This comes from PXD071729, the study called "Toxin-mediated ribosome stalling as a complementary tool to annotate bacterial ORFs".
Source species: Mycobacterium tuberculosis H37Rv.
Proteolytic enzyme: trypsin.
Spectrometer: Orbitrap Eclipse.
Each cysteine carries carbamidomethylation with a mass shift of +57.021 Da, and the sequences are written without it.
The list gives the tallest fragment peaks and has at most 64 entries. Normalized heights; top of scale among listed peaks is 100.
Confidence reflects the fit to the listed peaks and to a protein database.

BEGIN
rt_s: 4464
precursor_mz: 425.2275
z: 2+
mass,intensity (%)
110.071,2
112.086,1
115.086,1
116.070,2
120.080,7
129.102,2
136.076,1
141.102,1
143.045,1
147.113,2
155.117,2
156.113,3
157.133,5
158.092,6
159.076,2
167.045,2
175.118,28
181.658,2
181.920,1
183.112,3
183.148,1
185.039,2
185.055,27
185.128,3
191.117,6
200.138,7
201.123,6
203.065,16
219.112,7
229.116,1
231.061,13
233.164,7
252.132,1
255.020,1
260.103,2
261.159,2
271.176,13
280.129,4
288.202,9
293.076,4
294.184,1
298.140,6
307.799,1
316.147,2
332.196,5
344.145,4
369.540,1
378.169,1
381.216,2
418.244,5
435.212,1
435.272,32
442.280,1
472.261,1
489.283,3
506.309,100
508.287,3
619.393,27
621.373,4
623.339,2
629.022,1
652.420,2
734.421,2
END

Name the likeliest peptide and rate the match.
1. DDIAFLR, high, 99%

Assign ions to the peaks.
506.309 is y_4, 435.272 is y_3, 175.118 is y_1, 619.393 is y_5, 203.065 is a_2, 231.061 is b_2, 271.176 is y_2-NH3, 288.202 is y_2, 120.080 is F immonium, 219.112 is internal-AF, 233.164 is internal-FL-CO, 191.117 is internal-AF-CO, 201.123 is internal-DI-CO, 158.092 is y_1-NH3, 332.196 is internal-IAF, 418.244 is y_3-NH3, 157.133 is internal-IA-CO, 344.145 is b_3, 489.283 is y_4-NH3, 185.128 is internal-IA, 261.159 is internal-FL, 734.421 is y_6, 316.147 is a_3, 229.116 is internal-DI, 112.086 is R-NH3 immonium

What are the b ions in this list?
b2 and b3.

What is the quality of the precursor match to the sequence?
Against the calculated m/z of 425.2269, the error is +1.4 ppm.

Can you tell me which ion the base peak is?
The peak at m/z 506.309 comes from y_4, that is, the last 4 residues (AFLR), charge 1+.

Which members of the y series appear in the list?
y1, y2, y3, y4, y5 and y6.